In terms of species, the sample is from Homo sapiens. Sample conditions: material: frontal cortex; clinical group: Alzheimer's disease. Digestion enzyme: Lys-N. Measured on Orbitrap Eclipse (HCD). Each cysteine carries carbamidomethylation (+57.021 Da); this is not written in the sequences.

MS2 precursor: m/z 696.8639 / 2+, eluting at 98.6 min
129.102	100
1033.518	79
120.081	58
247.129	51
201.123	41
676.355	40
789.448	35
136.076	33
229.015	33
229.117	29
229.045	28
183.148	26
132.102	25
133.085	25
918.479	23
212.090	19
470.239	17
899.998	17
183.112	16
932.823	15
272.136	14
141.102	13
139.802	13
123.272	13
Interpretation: KAALEYLEDIDL (99%)
Modified residues: none
Molecular formula: C63H101N13O22
Theoretical neutral mass: 1391.7184 Da
Mass error: -3.7 ppm
Share of listed intensity explained: 43%
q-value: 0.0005
From protein: Peroxiredoxin-like 2A (PRXL2A, Q9BRX8)
Location: 43-54
Taxon: Homo sapiens
Neutral mass: 1391.713 Da
Order not shown by the fragments: K1-Y6
Fragment ions: b9+ (1033.518); y2+ (247.129); b6+ (676.355); b7+ (789.448); imm Y (136.076); y2-H2O+ (229.117); y1+ (132.102); b8+ (918.479); b2-NH3+ (183.112)